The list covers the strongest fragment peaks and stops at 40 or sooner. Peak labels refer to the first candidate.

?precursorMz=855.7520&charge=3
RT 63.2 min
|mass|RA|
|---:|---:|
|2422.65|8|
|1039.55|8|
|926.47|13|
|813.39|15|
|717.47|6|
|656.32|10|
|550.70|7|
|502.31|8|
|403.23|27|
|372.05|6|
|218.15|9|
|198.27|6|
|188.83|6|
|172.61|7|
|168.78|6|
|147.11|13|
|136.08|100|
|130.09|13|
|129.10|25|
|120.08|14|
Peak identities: 120.08 Imm-F, 129.10 y1-H2O, 130.09 y1-NH3, 136.08 Imm-Y, 147.11 y1, 218.15 y2, 403.23 y4, 502.31 y5, 813.39 b7, 926.47 b8, 1039.55 b9
Potential peptides:
  [Carbamidomethyl]-TSRPENAIIYNNNEDFQVGQAK, 35%
  none of these, 65%
Neutral mass: 2564.234 Da

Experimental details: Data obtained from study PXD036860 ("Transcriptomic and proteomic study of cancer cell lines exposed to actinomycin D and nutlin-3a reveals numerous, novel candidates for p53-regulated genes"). Derived from Homo sapiens. Proteolysis was carried out with trypsin. These are HCD spectra acquired on Q Exactive.